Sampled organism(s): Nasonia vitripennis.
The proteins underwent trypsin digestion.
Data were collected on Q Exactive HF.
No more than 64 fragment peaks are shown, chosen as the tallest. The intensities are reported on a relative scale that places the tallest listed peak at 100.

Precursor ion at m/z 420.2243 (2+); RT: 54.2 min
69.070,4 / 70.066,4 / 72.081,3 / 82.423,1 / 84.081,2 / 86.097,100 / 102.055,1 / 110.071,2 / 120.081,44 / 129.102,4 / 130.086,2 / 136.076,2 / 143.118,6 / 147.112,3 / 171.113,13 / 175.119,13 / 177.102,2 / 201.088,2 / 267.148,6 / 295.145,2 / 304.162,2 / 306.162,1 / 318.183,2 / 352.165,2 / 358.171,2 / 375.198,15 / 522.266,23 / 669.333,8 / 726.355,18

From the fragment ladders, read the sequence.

The precursor sits at m/z 420.2243 with charge 2+, so the neutral mass is 838.434 Da.

From a start of water plus a proton (19.018), the y ions read from the C-terminal end:
y1 175.119: +156.101 = R
y2 304.162: +129.043 = E
y3 375.198: +71.036 = A
y4 522.266: +147.068 = F
y5 669.333: +147.067 = F
y6 726.355: +57.022 = G
MH+ exceeds the last y ion by 113.09, corresponding to L/I

b ions in order from the N-terminus, measured from a proton (1.007):
b2 171.113: +170.106 = a gap that may be A + V, or G + L/I (this step gives no order)
b3 318.183: +147.070 = F

The peptide comes out as IGFFAER, calculated mass 838.434 Da. Telling L from I takes more than these masses.

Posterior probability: 99%
Interpreted peaks:
175.12,y1+
304.16,y2+
375.20,y3+
522.27,y4+
669.33,y5+
726.36,y6+
171.11,b2+
318.18,b3+
358.17,y3-NH3+
143.12,a2+
201.09,internal AE
267.15,internal FF-CO
295.15,internal FF
352.17,internal GFF
86.10,imm. L/I
102.06,imm. E
120.08,imm. F